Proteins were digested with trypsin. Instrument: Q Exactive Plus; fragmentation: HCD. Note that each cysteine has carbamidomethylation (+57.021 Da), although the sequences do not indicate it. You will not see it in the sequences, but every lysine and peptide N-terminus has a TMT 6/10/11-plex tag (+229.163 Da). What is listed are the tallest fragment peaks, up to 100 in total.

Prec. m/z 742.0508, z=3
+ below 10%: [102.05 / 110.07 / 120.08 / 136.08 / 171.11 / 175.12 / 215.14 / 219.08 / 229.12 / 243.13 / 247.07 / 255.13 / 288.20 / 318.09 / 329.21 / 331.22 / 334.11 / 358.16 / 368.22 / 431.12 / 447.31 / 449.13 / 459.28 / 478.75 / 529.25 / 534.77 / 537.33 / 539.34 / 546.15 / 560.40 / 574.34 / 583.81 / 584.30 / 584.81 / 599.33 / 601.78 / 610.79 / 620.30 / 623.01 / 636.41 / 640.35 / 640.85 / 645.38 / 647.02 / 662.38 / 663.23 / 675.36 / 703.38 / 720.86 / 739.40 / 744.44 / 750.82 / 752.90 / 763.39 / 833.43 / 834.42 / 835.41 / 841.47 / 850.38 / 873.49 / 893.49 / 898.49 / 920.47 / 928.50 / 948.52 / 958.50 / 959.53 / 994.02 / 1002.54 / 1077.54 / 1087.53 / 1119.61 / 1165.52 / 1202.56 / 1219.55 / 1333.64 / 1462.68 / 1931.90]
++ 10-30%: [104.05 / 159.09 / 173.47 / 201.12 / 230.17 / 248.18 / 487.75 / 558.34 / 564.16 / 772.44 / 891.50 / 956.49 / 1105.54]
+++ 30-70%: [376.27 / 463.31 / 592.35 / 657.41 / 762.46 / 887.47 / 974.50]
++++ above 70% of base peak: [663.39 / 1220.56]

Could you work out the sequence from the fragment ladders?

The precursor's neutral mass is 2223.131 Da, given m/z 742.0508 and charge 3+.

y ions, from the C-terminus, starting at water plus a proton (19.018):
y1 376.27: +357.25 = K(+229.16)
y2 463.31: +87.04 = S
y3 592.35: +129.04 = E
y4 663.39: +71.04 = A
y5 762.46: +99.07 = V
y6 891.50: +129.04 = E
y8 1119.61: +228.11 = maybe D + L/I, or E + V, or M + P; order not shown
Interval from the last y ion to the full peptide (MH+): 1104.53 = a gap that this step does not resolve

Take a proton (1.007) as the start and read the b series from the N-terminus:
b1 331.22: +330.21 = T with the terminal +229.16
b2 459.28: +128.06 = Q
b3 558.34: +99.06 = V
b4 657.41: +99.07 = V
b5 772.44: +115.03 = D
b6 887.47: +115.03 = D
b7 974.50: +87.03 = S
b8 1105.54: +131.04 = M
b9 1220.56: +115.02 = D
b10 1333.64: +113.08 = L/I
b11 1462.68: +129.04 = E

Matched to TQVVDDSMDIEVAESK, 2223.135 Da calc. The masses do not tell L from I, so that choice is not read from the ladders.

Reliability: firm
Fragment matches: 102.05 = E immonium; 104.05 = M immonium; 171.11 = VA internal; 201.12 = DI-CO internal; 215.14 = IE-CO internal; 219.08 = SM internal; 229.12 = DI internal; 230.17 = whole tag; 243.13 = IE internal; 247.07 = MD internal; 318.09 = DDS internal; 331.22 = b1; 334.11 = DSM internal; 358.16 = DIE internal; 376.27 = y1; 449.13 = DDSM internal; 459.28 = b2; 463.31 = y2; 558.34 = b3; 574.34 = y3-H2O; 592.35 = y3; 645.38 = y4-H2O; 657.41 = b4; 663.39 = y4; 744.44 = y5-H2O; 762.46 = y5; 772.44 = b5; 873.49 = y6-H2O; 887.47 = b6; 891.50 = y6; 956.49 = b7-H2O; 974.50 = b7; 1077.54 = a8; 1087.53 = b8-H2O; 1105.54 = b8; 1119.61 = y8; 1202.56 = b9-H2O; 1220.56 = b9; 1333.64 = b10; 1462.68 = b11
Likely interfering peptide: ESGTMDVTDLSGDELAK, charge 3, m/z 742.71; its peaks: 447.31 = y2; 560.40 = y3; 850.38 = b6; 948.52 = y7; 1165.52 = b9